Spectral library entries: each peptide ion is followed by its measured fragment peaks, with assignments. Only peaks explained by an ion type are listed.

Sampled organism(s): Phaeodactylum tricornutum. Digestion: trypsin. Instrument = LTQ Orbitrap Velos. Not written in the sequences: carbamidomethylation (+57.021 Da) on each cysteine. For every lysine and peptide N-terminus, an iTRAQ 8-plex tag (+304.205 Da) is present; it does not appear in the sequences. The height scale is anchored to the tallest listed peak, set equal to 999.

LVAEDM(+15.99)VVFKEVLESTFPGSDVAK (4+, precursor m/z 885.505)
[305.209]=97 intact tag
[357.140]=162 int PGSD
[418.293]=104 b1
[451.315]=265 y1
[489.281]=887 y7++
[517.362]=87 b2
[522.353]=400 y2
[562.813]=103 y8++
[563.318]=119 y8++ M+1
[621.424]=99 y3
[823.479]=74 y5
[879.009]=128 b10++
[943.529]=178 b11++
[977.556]=999 y7
[979.512]=84 b6
[993.061]=310 b12++
[1049.617]=123 b13++
[1078.571]=119 b7
[1114.130]=202 b14++
[1124.614]=102 y8
[1177.649]=115 b8
[1199.158]=297 b16-H2O++
[1208.164]=74 b16++
[1272.688]=274 b17-H2O++
[1281.702]=143 b17++
Certainty: probable

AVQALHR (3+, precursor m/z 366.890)
[101.071]=177 imm Q
[175.118]=116 y1
[248.654]=62 y4++
[304.169]=179 y5-NH3++
[305.210]=127 intact tag
[312.178]=162 y2
[361.218]=92 precursor-NH3+++
[362.216]=75 y6++
[376.246]=999 b1
[425.262]=228 y3
[475.315]=440 b2
[496.299]=570 y4
[603.375]=89 b3
[607.331]=250 y5-NH3
[624.358]=458 y5
[674.406]=83 b4
Certainty: probable

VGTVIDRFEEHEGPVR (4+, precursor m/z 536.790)
[110.071]=600 imm H
[175.119]=217 y1
[347.685]=284 y6++
[371.240]=144 y3
[403.202]=118 y7-H2O++
[404.278]=237 b1
[412.205]=187 y7++
[419.210]=119 y10+++
[428.261]=908 y4
[461.299]=206 b2
[495.249]=106 y12+++
[528.273]=113 y13+++
[529.951]=547 b11+++
[532.286]=460 precursor-H2O++++
[532.538]=656 precursor-NH3++++
[544.339]=129 b3-H2O
[557.303]=691 y5
[561.954]=93 y14+++
[562.344]=296 b3
[572.965]=344 b12+++
[580.961]=199 y15+++
[591.973]=124 b13+++
[592.305]=164 b13+++ M+1
[661.366]=263 b9++
[677.315]=84 y11-NH3++
[685.825]=159 y11++
[725.894]=999 b10++
[742.368]=608 y12++
[791.900]=223 y13++
[794.421]=113 b11++
[870.936]=312 y15++
Certainty: secure

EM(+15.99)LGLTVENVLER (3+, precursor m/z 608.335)
[102.055]=383 imm E
[175.119]=565 y1
[434.253]=349 b1
[581.287]=654 b2
[630.358]=587 y5
[751.393]=772 b4
[759.394]=999 y6
[858.466]=720 y7
[864.483]=301 b5
[959.516]=857 y8
Certainty: secure

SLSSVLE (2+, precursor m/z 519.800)
[102.055]=61 imm E
[148.060]=347 y1
[261.144]=532 y2
[305.209]=125 intact tag
[661.377]=200 b4-H2O
[679.389]=248 b4
[760.447]=152 b5-H2O
[778.458]=999 b5
[891.543]=383 b6
Certainty: probable